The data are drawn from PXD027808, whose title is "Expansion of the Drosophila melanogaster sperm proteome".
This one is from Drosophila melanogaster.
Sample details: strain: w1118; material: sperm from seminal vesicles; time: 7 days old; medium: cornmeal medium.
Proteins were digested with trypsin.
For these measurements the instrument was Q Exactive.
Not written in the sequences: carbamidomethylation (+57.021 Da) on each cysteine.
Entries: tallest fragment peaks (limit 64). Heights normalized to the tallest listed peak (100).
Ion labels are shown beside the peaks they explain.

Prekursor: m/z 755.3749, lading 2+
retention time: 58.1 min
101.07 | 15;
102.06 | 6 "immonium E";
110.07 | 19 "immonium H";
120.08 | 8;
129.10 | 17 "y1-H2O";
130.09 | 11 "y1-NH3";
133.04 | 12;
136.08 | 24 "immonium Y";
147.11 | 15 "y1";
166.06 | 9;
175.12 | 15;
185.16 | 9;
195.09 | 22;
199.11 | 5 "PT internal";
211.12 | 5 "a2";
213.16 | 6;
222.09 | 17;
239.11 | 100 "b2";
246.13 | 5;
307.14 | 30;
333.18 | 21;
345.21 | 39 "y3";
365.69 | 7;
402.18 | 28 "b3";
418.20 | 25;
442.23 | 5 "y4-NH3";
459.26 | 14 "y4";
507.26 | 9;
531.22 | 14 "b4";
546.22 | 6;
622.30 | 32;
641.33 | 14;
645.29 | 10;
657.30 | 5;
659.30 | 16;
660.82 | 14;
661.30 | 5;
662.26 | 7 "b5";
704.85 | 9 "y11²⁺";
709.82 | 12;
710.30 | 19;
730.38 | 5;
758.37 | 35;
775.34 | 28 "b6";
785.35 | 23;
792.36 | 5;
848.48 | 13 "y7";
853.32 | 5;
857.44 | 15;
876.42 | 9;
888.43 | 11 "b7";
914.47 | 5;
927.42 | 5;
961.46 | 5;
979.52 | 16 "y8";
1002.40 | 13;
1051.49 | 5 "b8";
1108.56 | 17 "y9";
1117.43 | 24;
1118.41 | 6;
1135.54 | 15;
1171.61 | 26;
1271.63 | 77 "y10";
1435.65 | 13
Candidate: THYEMIIYNPTK
How sure: 99%
Runners-up: none in contention
Chemical formula: C69H104N16O20S | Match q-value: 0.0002 | Source protein: Uncharacterized protein, isoform B (Dmel\CG15824, Q9VPV1) | Residues: 185-196 | Observed mass: 1508.735 Da | Residues the ladder does not order: P10-T11